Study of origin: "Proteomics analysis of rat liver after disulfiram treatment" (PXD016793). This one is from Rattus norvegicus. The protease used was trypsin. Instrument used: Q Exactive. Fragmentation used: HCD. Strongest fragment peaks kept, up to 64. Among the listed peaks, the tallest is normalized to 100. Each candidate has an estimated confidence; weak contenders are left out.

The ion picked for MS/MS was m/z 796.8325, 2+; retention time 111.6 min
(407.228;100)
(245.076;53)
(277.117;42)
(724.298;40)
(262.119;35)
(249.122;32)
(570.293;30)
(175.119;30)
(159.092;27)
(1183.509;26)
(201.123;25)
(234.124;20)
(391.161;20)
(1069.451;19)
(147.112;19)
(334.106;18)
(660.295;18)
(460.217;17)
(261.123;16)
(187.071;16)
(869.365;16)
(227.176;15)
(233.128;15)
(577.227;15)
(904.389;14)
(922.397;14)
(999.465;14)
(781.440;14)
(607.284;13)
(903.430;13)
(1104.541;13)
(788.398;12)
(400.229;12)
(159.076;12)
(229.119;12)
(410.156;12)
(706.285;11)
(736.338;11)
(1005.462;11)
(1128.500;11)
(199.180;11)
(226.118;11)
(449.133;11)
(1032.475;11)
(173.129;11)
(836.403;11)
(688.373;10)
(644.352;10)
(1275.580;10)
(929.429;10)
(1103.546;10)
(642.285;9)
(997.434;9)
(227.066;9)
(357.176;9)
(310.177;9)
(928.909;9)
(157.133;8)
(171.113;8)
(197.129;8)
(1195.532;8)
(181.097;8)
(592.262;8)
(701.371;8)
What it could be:
- GEM[Oxidation]DKFPTFNFED (99%)
Modifications: oxidation on M3 | Monoisotopic mass: 1591.6501 Da | Backbone bonds with an ion: 7 of 12 | Protein: ATP synthase peripheral stalk subunit F6, mitochondrial (Atp5pf, P21571) | Location: 85-97 | Measured neutral mass: 1591.650 Da | Termini: one end was not made by the enzyme | Order not shown by the fragments: G1-E2, P7-T8, F9-N10, F11-D13
Fragment assignments: 159.076 is a2, 187.071 is b2, 245.076 is y2-H2O, 334.106 is b3, 391.161 is internal M[Oxidation]DK, 410.156 is y3, 449.133 is b4, 460.217 is internal PTFN, 577.227 is b5, 592.262 is b10^2, 607.284 is internal PTFNF, 660.295 is b6-CH4SO, 706.285 is b6-H2O, 724.298 is b6, 869.365 is y7, 904.389 is b8-H2O, 922.397 is b8, 1005.462 is b9-CH4SO, 1183.509 is b10